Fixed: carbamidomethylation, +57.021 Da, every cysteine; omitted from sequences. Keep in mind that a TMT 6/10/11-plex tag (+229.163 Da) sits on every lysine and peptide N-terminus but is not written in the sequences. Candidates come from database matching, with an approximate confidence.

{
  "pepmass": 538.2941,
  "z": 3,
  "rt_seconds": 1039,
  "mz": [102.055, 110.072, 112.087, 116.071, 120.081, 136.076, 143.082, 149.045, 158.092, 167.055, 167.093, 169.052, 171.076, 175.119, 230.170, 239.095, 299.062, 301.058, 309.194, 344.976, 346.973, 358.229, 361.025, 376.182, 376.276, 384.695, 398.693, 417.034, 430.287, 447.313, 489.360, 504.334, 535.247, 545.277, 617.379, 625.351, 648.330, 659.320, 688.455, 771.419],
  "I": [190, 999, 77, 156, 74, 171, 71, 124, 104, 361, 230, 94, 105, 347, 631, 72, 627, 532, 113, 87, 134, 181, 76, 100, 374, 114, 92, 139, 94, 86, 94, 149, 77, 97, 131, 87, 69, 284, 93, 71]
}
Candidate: DAENHEAQLK - 0.99
Modifications: only the fixed ones; Precursor error: -1.1 ppm; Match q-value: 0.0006; Organism: Homo sapiens; Residues whose order the peaks leave open: D1-E3, A7-Q8
Explained peaks: 110.072: imm(H); 230.170: tag ion; 376.276: y1; 659.320: b4; 102.055: imm(E); 545.277: b3; 489.360: y2; 688.455: y4; 398.693: b5++

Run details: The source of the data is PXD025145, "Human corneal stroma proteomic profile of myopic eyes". Sample origin: Homo sapiens. Sample conditions: run type: fraction series; material: corneal stroma tissue (surgical lenticule); clinical group: myopia; tmt channels: low myopia (3 pools) and high myopia (3 pools); fraction: fraction 2. Digestion enzyme: trypsin. Run on Q Exactive, fragmented with HCD.